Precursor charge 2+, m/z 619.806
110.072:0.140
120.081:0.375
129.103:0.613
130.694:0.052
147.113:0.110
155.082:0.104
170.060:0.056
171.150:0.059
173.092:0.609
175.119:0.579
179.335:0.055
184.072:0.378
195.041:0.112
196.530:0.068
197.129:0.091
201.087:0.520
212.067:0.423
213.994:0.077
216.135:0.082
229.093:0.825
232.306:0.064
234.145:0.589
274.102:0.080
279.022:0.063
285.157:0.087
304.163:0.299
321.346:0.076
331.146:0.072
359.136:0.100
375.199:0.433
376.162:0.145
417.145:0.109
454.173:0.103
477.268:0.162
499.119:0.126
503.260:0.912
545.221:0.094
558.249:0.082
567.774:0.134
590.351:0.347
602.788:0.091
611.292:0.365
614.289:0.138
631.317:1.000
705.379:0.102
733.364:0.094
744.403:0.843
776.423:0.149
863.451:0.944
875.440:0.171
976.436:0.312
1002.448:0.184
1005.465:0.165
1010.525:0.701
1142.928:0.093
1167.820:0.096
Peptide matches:
1) NNFSADIKDSK (0.99)
Calculated monoisotopic mass: 1237.5939 Da
Matched intensity: 42%
From protein: Plastin-3 (PLS3, P13797)
Taxon: Homo sapiens
Neutral mass: 1237.597 Da
What each peak is:
110.072:0.140 ?
120.081:0.375 imm. F
129.103:0.613 y1-H2O+
130.694:0.052 ?
147.113:0.110 y1+
155.082:0.104 ?
170.060:0.056 ?
171.150:0.059 ?
173.092:0.609 ?
175.119:0.579 ?
179.335:0.055 ?
184.072:0.378 ?
195.041:0.112 ?
196.530:0.068 ?
197.129:0.091 ?
201.087:0.520 ?
212.067:0.423 b2-NH3+
213.994:0.077 ?
216.135:0.082 y2-H2O+
229.093:0.825 b2+
232.306:0.064 ?
234.145:0.589 y2+
274.102:0.080 int SAD
279.022:0.063 ?
285.157:0.087 ?
304.163:0.299 ?
321.346:0.076 ?
331.146:0.072 ?
359.136:0.100 b3-NH3+
375.199:0.433 ?
376.162:0.145 b3+
417.145:0.109 ?
454.173:0.103 ?
477.268:0.162 y4+
499.119:0.126 ?
503.260:0.912 ?
545.221:0.094 ?
558.249:0.082 ?
567.774:0.134 ?
590.351:0.347 y5+
602.788:0.091 ?
611.292:0.365 prec-NH3++
614.289:0.138 ?
631.317:1.000 ?
705.379:0.102 y6+
733.364:0.094 ?
744.403:0.843 ?
776.423:0.149 y7+
863.451:0.944 y8+
875.440:0.171 ?
976.436:0.312 ?
1002.448:0.184 ?
1005.465:0.165 b9+
1010.525:0.701 y9+
1142.928:0.093 ?
1167.820:0.096 ?

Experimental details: Sample origin: Homo sapiens. Fragmentation technique: HCD.